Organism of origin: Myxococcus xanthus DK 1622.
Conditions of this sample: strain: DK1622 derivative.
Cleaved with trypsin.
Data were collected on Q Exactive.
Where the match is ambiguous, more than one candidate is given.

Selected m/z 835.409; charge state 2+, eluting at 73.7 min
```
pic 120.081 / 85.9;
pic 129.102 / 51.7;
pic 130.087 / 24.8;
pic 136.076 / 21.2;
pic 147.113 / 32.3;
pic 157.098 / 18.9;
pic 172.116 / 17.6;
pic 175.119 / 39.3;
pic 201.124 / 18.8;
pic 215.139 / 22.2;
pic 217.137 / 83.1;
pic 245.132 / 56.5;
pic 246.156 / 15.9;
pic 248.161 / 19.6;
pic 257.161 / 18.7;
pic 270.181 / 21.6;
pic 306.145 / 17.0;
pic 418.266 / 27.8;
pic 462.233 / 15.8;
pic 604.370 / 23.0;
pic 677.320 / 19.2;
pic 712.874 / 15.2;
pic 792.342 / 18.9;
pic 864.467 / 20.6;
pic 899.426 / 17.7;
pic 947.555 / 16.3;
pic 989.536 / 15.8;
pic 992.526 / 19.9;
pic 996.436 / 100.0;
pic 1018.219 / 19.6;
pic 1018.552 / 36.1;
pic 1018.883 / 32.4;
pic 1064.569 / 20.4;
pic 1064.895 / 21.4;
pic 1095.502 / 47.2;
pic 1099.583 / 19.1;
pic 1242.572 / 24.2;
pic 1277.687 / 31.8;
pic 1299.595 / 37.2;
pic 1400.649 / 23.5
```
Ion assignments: 996.436 [y9], 120.081 [imm. F], 129.102 [a2], 1095.502 [y10], 175.119 [y1], 1299.595 [y12], 1242.572 [y11], 1400.649 [y13], 215.139 [internal LT], 270.181 [b3], 677.320 [y6], 792.342 [y7], 157.098 [b2], 306.145 [internal TGF], 246.156 [y2], 462.233 [y4]
Top hit: GVLTGFVGFDNTSEAR
Reliability: almost certain
Mods: none
Calculated mass: 1668.8107 Da
Explained intensity: 47%
Backbone bonds with an ion: 11 of 15